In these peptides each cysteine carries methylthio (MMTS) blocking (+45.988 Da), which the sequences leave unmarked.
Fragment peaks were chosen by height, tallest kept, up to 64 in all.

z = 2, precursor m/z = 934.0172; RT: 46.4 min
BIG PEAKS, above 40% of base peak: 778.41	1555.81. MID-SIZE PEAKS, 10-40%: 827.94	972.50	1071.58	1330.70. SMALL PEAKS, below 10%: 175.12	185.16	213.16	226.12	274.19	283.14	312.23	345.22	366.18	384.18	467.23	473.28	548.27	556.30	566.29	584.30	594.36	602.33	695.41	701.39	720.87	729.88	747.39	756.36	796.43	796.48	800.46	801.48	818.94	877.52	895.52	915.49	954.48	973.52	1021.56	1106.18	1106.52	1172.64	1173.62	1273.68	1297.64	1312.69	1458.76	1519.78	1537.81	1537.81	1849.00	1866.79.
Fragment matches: 175.12 -> y1 | 185.16 -> a2 | 213.16 -> b2 | 226.12 -> internal PQ | 274.19 -> y2 | 283.14 -> internal PQG | 312.23 -> b3 | 345.22 -> y3 | 384.18 -> internal PQGT | 473.28 -> y4 | 584.30 -> y5-18 | 594.36 -> b6 | 602.33 -> y5 | 695.41 -> b7 | 701.39 -> y6 | 720.87 -> y14-18^2 | 729.88 -> y14^2 | 778.41 -> y15^2 | 800.46 -> y7 | 801.48 -> y7 M+1 | 818.94 -> y16-18^2 | 827.94 -> y16^2 | 877.52 -> b9-18 | 895.52 -> b9 | 915.49 -> y8 | 954.48 -> y9-18 | 972.50 -> y9 | 973.52 -> y9 M+1 | 1071.58 -> y10 | 1172.64 -> y11 | 1273.68 -> y12 | 1312.69 -> y13-18 | 1330.70 -> y13 | 1458.76 -> y14 | 1537.81 -> y15-18 | 1555.81 -> y15
Interpretation: LVVPQGTTVGDVVEQAVR
Match confidence: high
Formula: C81H139N23O27
Explained intensity: 91%
From protein: Ubiquitin carboxyl-terminal hydrolase, putative (Tb09.160.4020, Q38F03)
Position in protein: 1078-1095
Precursor neutral mass: 1866.020 Da
Order taken from the database: L1-V2

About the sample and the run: Derived from Trypanosoma brucei. Sample conditions: genotype: PIH1D1 RNAi knockdown. Digestion protease: trypsin. Acquisition instrument: TripleTOF 5600.